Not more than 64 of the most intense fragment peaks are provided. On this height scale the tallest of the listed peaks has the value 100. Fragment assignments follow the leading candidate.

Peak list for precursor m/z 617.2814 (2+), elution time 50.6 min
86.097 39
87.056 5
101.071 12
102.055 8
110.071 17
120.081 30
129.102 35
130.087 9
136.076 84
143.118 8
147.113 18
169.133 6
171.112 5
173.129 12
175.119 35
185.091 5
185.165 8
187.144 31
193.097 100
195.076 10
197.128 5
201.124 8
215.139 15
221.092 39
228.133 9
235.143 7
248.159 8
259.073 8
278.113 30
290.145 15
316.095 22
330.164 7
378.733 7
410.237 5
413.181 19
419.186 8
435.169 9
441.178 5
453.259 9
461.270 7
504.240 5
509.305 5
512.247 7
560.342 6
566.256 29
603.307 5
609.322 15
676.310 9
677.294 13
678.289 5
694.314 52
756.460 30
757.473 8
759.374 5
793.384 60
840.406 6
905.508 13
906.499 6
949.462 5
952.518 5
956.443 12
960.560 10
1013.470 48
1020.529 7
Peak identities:
- a(2), 193.097
- immonium Y, 136.076
- y(6), 793.384
- y(5), 694.314
- y(8), 1013.470
- b(2), 221.092
- y(1), 175.119
- b(3), 278.113
- immonium F, 120.081
- y(4), 566.256
- a(4), 413.181
- y(2), 290.145
- y(5)-NH3, 677.294
- y(7), 956.443
- immonium Q, 101.071
- y(5)-H2O, 676.310
- int VQ, 228.133
- immonium E, 102.055
- y(3), 419.186
- b(4), 441.178
What it could be:
- GYGYVQFEDR (99%)
Monoisotopic mass: 1232.5462 Da; Error: +1.7 ppm; Matched intensity: 57%; Bonds covered: 8 of 9; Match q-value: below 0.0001; Species: Nasonia vitripennis

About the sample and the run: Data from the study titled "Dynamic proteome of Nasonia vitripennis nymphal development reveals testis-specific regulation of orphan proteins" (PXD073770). Taxonomy: Nasonia vitripennis. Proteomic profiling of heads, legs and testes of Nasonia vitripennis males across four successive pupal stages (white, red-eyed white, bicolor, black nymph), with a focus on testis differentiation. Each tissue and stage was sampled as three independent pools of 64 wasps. The protease here was trypsin. Spectra were acquired on Q Exactive HF.